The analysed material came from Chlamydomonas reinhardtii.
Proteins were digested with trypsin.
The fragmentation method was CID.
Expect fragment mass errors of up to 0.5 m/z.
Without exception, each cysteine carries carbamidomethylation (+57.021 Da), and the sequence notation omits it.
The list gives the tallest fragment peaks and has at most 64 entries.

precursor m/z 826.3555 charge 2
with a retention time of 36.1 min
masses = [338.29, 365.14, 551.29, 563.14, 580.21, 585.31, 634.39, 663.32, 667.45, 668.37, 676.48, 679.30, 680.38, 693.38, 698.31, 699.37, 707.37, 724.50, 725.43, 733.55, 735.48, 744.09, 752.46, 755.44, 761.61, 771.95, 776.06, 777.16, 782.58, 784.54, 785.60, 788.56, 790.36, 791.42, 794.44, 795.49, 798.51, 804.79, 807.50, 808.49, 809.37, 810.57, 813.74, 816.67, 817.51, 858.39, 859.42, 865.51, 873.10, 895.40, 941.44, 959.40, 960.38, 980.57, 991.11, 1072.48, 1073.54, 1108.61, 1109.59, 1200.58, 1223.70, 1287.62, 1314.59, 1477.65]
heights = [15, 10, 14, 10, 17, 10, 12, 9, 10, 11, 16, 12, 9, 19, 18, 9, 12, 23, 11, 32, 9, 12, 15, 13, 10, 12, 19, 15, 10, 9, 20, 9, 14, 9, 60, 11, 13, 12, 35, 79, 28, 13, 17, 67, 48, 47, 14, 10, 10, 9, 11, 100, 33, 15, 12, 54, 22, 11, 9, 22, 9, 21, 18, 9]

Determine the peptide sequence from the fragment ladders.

The precursor m/z of 826.3555 at charge 2+ translates to a neutral mass of 1650.696 Da.

Take water plus a proton (19.018) as the start and read the y series from the C-terminus:
y2 338.29: +319.27 = a gap that fits R + Y (order open)
y4 551.29: +213.00 = a gap that fits G + R, or N + V (order open)
y5 698.31: +147.02 = tentatively F, or M(+15.99)
y6 858.39: +160.08 = C(+57.02)
y7 959.40: +101.01 = T
y8 1072.48: +113.08 = L/I
y9 1200.58: +128.10 = K/Q
y10 1287.62: +87.04 = S
Beyond the last y ion, up to the whole peptide (MH+): 364.08 = an unresolved gap

b series from the N-terminal end, starting value H+ (1.007):
b ion 365.14: +364.13 = an unresolved gap
b ion 580.21: +215.07 = a gap that fits K/Q + S, or N + T (order open)
b ion 693.38: +113.17 = L/I
b ion 794.44: +101.06 = T
b ion 1314.59: +520.15 = an unresolved gap
b ion 1477.65: +163.06 = Y
Going from the last b ion to the whole peptide (MH+ minus water): 156.04 = R

What the steps support is [364.13]S(K/Q)LTC[147.02][213.00]YR; they leave the rest open. L is written for L/I.

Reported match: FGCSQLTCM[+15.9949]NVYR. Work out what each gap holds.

364.13 Da is FGC[+57.0215], whose residues add up to 364.121.
147.02 Da is M[+15.9949], whose residues add up to 147.035.
213.00 Da is NV, whose residues add up to 213.111.
Its calculated mass is 1650.695 Da, and the precursor gives 1650.696.

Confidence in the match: very strong, 99%
Annotated peaks:
959.40 y(7)
794.44 b(7)
1072.48 y(8)
858.39 y(6)
960.38 y(7) isotope
724.50 y(11)++
1073.54 y(8) isotope
1200.58 y(9)
1287.62 y(10)
693.38 b(6)
698.31 y(5)
1314.59 b(11)
580.21 b(5)
338.29 y(2)
551.29 y(4)
859.42 y(6) isotope
795.49 b(7) isotope
941.44 y(7)-H2O
365.14 b(3)
563.14 b(5)-NH3
1477.65 b(12)
699.37 y(5) isotope